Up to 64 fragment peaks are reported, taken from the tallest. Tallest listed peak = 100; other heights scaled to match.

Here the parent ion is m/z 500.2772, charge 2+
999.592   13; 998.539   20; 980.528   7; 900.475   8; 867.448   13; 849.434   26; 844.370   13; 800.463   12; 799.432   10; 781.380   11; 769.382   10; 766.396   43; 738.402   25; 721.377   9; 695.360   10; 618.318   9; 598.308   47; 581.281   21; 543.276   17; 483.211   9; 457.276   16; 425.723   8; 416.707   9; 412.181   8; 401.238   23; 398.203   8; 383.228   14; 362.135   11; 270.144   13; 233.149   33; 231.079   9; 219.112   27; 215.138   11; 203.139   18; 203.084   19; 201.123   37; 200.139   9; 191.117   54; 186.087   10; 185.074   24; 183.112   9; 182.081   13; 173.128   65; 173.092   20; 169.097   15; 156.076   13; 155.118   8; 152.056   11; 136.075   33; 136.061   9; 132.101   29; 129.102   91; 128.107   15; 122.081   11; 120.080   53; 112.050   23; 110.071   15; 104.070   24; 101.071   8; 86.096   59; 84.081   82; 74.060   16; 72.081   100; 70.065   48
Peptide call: VTKQPENAL - confident
PTMs: none
Formula: C43H74N12O15
Precursor error: +0.2 ppm
Bond coverage: 5 of 8
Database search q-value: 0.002
Species: Homo sapiens
Annotation:
70.065  immonium P
72.081  immonium V
74.060  immonium T
84.081  immonium K-NH3
86.096  immonium L/I
101.071  immonium Q
132.101  y1
173.128  a2
183.112  b2-H2O
201.123  b2
203.139  y2
412.181  internal PENA
425.723  b8-H2O^2+
457.276  b4
543.276  y5
799.432  y7
900.475  y8

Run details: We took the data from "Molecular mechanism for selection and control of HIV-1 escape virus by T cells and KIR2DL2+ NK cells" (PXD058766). Organisms in this study: Homo sapiens and Human immunodeficiency virus 1. Protease treatment was omitted before the peptides were measured. Acquired on Q Exactive HF.